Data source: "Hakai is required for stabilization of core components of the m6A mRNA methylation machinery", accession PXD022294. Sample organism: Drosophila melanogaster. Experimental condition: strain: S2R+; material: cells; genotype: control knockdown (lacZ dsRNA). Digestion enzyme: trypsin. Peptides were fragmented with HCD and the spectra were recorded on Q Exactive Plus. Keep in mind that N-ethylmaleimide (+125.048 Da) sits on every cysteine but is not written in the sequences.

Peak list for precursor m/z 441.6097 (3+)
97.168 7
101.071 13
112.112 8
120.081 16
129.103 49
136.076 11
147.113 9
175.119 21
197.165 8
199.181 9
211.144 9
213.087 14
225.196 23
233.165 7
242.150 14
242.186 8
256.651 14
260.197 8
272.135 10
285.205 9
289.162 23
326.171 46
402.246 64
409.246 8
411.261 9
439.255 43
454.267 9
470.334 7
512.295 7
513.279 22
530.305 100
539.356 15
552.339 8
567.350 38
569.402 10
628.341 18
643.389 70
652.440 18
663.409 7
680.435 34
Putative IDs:
#1 KIPDLLLQINR, 0.99
PTMs: none
Chemical formula: C60H107N17O16
Theoretical neutral mass: 1321.8082 Da
Mass error: -0.7 ppm
Explained intensity: 72%
Bonds covered: 8 of 10
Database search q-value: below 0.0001
Species: Drosophila melanogaster
Measured neutral mass: 1321.807 Da
Order not shown by the fragments: K1-I2, P3-D4
Interpreted peaks: y1+ = 175.119; y2+ = 289.162; y3+ = 402.246; y4+ = 530.305; y5+ = 643.389; b2+ = 242.186; b4+ = 454.267; b5+ = 567.350; b6+ = 680.435; y2-NH3+ = 272.135; y4-H2O+ = 512.295; y4-NH3+ = 513.279; b6-NH3+ = 663.409; a5+ = 539.356; a6+ = 652.440; internal-IP = 211.144; internal-PD = 213.087; internal-LQ = 242.150; internal-IPD = 326.171; internal-IPDL = 439.255; internal-PDLLL = 552.339; imm Q = 101.071